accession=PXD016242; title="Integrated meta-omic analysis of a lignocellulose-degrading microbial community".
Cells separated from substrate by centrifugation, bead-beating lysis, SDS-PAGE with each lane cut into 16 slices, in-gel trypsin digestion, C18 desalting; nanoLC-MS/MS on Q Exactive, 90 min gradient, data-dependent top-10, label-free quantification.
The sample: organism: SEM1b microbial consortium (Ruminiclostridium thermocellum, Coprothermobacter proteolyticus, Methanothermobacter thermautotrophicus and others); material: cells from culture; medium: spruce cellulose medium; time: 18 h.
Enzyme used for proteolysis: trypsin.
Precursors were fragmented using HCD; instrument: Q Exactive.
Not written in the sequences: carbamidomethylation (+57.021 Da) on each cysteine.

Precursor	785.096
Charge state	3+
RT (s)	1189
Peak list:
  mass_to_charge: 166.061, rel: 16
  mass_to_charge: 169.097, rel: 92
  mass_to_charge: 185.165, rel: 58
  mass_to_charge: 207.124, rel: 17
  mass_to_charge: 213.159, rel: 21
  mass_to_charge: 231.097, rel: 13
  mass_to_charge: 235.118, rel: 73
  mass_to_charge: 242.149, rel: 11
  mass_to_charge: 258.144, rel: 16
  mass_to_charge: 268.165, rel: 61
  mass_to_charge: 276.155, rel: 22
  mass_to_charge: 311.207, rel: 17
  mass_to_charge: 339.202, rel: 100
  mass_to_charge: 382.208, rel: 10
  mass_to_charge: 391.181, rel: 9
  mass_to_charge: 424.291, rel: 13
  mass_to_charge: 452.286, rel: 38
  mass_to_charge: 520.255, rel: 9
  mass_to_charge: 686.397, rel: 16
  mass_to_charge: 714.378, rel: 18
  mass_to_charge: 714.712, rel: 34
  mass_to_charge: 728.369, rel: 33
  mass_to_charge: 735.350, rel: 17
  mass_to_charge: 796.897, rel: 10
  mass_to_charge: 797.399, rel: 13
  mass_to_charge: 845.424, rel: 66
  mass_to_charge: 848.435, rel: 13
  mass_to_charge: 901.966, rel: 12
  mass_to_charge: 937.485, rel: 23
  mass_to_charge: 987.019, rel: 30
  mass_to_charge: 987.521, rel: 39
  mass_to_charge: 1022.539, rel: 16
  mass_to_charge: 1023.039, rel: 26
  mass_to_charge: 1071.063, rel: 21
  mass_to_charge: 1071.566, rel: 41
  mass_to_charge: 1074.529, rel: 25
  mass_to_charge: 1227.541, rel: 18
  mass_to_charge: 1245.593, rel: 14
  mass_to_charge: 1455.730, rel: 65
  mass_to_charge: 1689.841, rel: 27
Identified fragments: y2+ 276.155, y3+ 391.181, y6+ 735.350, y7+ 848.435, y9+ 1074.529, y11+ 1245.593, y13+ 1455.730, y13++ 728.369, y14++ 796.897, y15+ 1689.841, y15++ 845.424, y16++ 901.966, y17++ 937.485, y18++ 987.019, y19++ 1022.539, y20++ 1071.063, y20+++ 714.378, b2+ 213.159, y2-H2O+ 258.144, a2+ 185.165, PA internal 169.097, PH-CO internal 207.124, PH internal 235.118, AVA internal 242.149, VPA internal 268.165, PAVA internal 339.202, PLGN internal 382.208, PAVAI internal 452.286, y20+++ iso1 714.712, y14++ iso1 797.399, y18++ iso1 987.521, y19++ iso1 1023.039, y20++ iso1 1071.566
Likeliest peptide: IVPAVAIPHPLGNPELSKEDEK [0.99]
Formula: C106H173N27O33 | Theoretical neutral mass: 2352.2689 Da | Intensity explained: 91% | Backbone bonds with an ion: 14 of 21 | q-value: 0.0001 | Protein: Glycine reductase complex component B subunit gamma (Selenoprotein PB gamma) (COPRO5265_0224, B5Y746) | Location: 387-408 | Neutral mass: 2352.266 Da | Stretches of unproven order: I1-V2, P10-L11, G12-N13, P14-E15, S17-E19, E21-K22